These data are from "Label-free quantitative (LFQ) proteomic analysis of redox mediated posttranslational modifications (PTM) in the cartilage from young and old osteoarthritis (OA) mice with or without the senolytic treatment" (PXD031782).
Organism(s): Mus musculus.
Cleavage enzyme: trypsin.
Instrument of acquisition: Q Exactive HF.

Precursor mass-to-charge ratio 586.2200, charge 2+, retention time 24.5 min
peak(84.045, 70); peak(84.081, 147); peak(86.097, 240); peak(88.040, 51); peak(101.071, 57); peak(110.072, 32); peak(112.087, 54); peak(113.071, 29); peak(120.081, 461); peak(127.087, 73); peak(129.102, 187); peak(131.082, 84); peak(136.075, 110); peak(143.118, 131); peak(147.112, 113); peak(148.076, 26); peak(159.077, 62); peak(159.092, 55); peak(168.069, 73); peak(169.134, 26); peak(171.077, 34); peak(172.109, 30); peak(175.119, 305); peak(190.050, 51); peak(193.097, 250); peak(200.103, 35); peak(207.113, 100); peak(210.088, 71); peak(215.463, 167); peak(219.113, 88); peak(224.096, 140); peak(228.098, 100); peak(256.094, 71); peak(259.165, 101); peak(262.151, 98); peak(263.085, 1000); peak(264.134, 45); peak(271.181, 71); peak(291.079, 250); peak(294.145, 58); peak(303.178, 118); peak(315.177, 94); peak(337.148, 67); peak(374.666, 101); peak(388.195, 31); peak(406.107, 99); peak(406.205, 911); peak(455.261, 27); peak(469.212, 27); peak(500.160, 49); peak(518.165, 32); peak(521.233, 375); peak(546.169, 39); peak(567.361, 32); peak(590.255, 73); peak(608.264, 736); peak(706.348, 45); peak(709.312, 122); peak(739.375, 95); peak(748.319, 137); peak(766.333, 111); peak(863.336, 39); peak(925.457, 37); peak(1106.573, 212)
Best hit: C(+39.99)FDGTSDGSSR (confidence 75%) or something else (confidence 25%)
Neutral mass: 1170.425 Da
Identified fragments:
peak(84.045, 70) (unassigned); peak(84.081, 147) (unassigned); peak(86.097, 240) (unassigned); peak(88.040, 51) (immonium D); peak(101.071, 57) (unassigned); peak(110.072, 32) (unassigned); peak(112.087, 54) (immonium R-NH3); peak(113.071, 29) (unassigned); peak(120.081, 461) (immonium F); peak(127.087, 73) (unassigned); peak(129.102, 187) (unassigned); peak(131.082, 84) (int GT-CO); peak(136.075, 110) (unassigned); peak(143.118, 131) (unassigned); peak(147.112, 113) (unassigned); peak(148.076, 26) (unassigned); peak(159.077, 62) (int GT); peak(159.092, 55) (unassigned); peak(168.069, 73) (unassigned); peak(169.134, 26) (unassigned); peak(171.077, 34) (unassigned); peak(172.109, 30) (unassigned); peak(175.119, 305) (y(1)); peak(190.050, 51) (unassigned); peak(193.097, 250) (unassigned); peak(200.103, 35) (unassigned); peak(207.113, 100) (unassigned); peak(210.088, 71) (unassigned); peak(215.463, 167) (unassigned); peak(219.113, 88) (unassigned); peak(224.096, 140) (unassigned); peak(228.098, 100) (unassigned); peak(256.094, 71) (unassigned); peak(259.165, 101) (unassigned); peak(262.151, 98) (y(2)); peak(263.085, 1000) (a(2)); peak(264.134, 45) (unassigned); peak(271.181, 71) (unassigned); peak(291.079, 250) (b(2)); peak(294.145, 58) (unassigned); peak(303.178, 118) (unassigned); peak(315.177, 94) (unassigned); peak(337.148, 67) (unassigned); peak(374.666, 101) (y(8)-H2O 2+); peak(388.195, 31) (y(4)-H2O); peak(406.107, 99) (b(3)); peak(406.205, 911) (y(4)); peak(455.261, 27) (unassigned); peak(469.212, 27) (unassigned); peak(500.160, 49) (unassigned); peak(518.165, 32) (unassigned); peak(521.233, 375) (y(5)); peak(546.169, 39) (b(5)-H2O); peak(567.361, 32) (unassigned); peak(590.255, 73) (y(6)-H2O); peak(608.264, 736) (y(6)); peak(706.348, 45) (unassigned); peak(709.312, 122) (y(7)); peak(739.375, 95) (unassigned); peak(748.319, 137) (y(8)-H2O); peak(766.333, 111) (y(8)); peak(863.336, 39) (unassigned); peak(925.457, 37) (unassigned); peak(1106.573, 212) (unassigned)